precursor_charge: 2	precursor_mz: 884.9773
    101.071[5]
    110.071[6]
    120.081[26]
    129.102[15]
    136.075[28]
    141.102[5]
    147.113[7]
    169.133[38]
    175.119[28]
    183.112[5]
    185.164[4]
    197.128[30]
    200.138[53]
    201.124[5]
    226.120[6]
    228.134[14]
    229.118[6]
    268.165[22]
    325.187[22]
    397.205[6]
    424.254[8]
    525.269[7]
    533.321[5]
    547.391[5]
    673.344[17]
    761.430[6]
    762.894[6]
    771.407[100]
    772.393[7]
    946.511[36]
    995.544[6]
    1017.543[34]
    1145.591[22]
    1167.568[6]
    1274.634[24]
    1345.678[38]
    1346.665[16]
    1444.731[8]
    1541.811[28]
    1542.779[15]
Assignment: NLPVAEQAGQVEMVKR (0.90)
Formula: C75H129N23O24S
Intensity explained: 77%
Bonds covered: 10 of 15
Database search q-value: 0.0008
Residues the ladder does not order: N1-L2, G9-Q10, V11-E12, M13-K15
Peak annotations:
101.071	imm(Q)
169.133	int(PV-28)
175.119	y1
197.128	int(PV)
200.138	a2
201.124	int(VE-28)
228.134	b2
229.118	int(VE)
268.165	int(PVA)
325.187	b3
397.205	int(PVAE)
424.254	b4
533.321	y4
673.344	y12(2+)
761.430	y6
762.894	y14-17(2+)
771.407	y14(2+)
946.511	y8
1017.543	y9
1145.591	y10
1274.634	y11
1345.678	y12
1444.731	y13
1541.811	y14

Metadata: Proteins were digested with trypsin. Spectra were acquired by HCD fragmentation; the instrument was orbitrap.